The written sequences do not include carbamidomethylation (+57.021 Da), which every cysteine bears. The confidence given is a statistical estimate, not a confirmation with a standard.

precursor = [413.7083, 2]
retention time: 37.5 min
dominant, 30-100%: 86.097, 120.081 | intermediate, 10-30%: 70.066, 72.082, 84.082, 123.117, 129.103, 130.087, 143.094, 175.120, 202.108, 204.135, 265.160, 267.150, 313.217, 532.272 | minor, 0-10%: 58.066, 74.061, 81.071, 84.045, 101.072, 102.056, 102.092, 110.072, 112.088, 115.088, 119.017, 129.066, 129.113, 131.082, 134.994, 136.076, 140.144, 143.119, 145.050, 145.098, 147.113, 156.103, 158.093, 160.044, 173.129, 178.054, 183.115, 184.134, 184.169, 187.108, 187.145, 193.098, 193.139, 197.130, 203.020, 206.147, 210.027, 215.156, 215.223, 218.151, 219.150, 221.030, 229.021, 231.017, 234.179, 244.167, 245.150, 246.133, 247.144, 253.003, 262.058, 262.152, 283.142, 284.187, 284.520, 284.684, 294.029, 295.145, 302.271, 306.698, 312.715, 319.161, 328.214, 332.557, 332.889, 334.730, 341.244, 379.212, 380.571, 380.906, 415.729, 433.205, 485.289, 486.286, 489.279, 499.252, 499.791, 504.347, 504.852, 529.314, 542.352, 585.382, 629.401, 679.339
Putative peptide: FFVNDGK (confidence 99%)
Theoretical neutral mass: 825.4021 Da
Precursor error: -0.1 ppm
Share of listed intensity explained: 36%
Bonds covered: 6 of 6
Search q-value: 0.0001
Source protein: Plastid lipid-associated protein/fibrillin conserved domain-containing protein (Esi_0186_0019, D8LH18)
Protein positions: 199-205
Precursor neutral mass: 825.402 Da
Residues whose order the peaks leave open: none
Labelled peaks: immonium V at 72.08; immonium K-NH3 at 84.08; immonium F at 120.08; y1-H2O at 129.10; y1-NH3 at 130.09; y1 at 147.11; y2-NH3 at 187.11; y2 at 204.14; a2 at 267.15; b2 at 295.15; y3 at 319.16; y4 at 433.21; y5 at 532.27; y6 at 679.34

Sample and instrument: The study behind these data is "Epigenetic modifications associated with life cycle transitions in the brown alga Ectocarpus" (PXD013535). Taxon: Ectocarpus siliculosus. Conditions of this sample: strain: Ec32; material: histones from isolated nuclei; extract: acid-extracted histones, SDS-PAGE gel band, protease digest. Cleavage enzyme: trypsin. Instrument and fragmentation method: Q Exactive HF-X, HCD.